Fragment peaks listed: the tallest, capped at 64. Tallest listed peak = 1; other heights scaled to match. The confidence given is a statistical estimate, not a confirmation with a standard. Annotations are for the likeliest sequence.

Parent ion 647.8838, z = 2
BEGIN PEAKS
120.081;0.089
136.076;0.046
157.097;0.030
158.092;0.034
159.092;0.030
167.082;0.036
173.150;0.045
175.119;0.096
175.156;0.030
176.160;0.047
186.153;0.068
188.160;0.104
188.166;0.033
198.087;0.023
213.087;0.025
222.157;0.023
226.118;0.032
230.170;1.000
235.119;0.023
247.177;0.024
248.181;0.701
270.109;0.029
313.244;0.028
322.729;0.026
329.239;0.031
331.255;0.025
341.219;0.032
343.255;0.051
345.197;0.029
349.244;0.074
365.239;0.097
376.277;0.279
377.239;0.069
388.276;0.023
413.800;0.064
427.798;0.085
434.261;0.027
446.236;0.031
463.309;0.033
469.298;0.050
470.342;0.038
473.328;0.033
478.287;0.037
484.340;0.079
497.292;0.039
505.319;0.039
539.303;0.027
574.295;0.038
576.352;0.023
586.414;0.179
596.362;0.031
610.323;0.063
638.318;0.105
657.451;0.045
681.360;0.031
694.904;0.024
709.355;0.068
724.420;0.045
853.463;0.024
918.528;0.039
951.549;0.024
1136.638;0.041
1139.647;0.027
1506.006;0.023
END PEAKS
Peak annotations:
- F immonium, 120.081
- whole tag, 230.170
- a1, 349.244
- y1, 376.277
- b1, 377.239
- b2, 478.287
- y3, 586.414
- a3, 610.323
- b3, 638.318
- y4, 657.451
- a4, 681.360
- b4, 709.355
- y6, 918.528
Likeliest peptide: [TMT6plex]-FTC[Carbamidomethyl]APLK[TMT6plex] [strong]
Calculated monoisotopic mass: 1293.7521 Da
Error: +0.8 ppm
Share of listed intensity explained: 44%
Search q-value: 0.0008
Measured neutral mass: 1293.753 Da

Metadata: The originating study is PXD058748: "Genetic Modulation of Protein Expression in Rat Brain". The sample is from Rattus norvegicus. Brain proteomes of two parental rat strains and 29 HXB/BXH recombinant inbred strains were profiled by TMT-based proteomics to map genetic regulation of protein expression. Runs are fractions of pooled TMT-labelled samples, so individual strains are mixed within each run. The sample: material: whole brain. Enzyme used for proteolysis: trypsin. Recorded with HCD fragmentation (instrument: Orbitrap Fusion).